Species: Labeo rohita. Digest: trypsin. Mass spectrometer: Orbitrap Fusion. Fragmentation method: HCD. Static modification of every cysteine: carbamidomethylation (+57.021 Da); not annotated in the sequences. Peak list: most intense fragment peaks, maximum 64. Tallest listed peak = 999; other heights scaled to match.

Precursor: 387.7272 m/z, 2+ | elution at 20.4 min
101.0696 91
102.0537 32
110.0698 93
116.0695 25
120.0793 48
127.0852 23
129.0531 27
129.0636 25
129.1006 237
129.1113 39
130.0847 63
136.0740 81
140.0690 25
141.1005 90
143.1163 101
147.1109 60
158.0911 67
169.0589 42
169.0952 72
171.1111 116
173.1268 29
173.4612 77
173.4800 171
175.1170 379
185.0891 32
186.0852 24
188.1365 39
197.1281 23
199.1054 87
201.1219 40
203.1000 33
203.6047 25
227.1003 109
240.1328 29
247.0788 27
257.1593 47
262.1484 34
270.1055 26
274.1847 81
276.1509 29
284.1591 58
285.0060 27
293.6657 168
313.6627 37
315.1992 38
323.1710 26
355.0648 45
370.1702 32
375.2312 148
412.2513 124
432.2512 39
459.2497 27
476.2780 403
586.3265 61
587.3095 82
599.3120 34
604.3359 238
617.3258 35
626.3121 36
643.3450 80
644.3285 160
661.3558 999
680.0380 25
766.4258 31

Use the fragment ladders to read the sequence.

Precursor neutral mass is 773.440 Da (m/z 387.7272, charge state 2+).

y series from the C-terminal end, starting value H2O + H+ (19.018):
y1 175.1170: +156.0992 = R
y2 274.1847: +99.0677 = V
y3 375.2312: +101.0465 = T
y4 476.2780: +101.0468 = T
y5 604.3359: +128.0579 = Q
y6 661.3558: +57.0199 = G
Final y -> MH+: 113.09 = L/I

Result: LGQTTVR, 773.440 Da (calculated). The ladders do not distinguish L from I.

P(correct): 99%
Marked peaks: imm Q at 101.0696, imm R at 129.1113, a2 at 143.1163, y1-NH3 at 158.0911, b2 at 171.1111, int(TV-CO) at 173.1268, y1 at 175.1170, int(TT-H2O) at 185.0891, int(GQ) at 186.0852, int(TV) at 201.1219, int(TT) at 203.1000, y2-NH3 at 257.1593, y2 at 274.1847, y5-H2O++ at 293.6657, y3 at 375.2312, y4-NH3 at 459.2497, y4 at 476.2780, y5-H2O at 586.3265, y5-NH3 at 587.3095, y5 at 604.3359, y6-H2O at 643.3450, y6-NH3 at 644.3285, y6 at 661.3558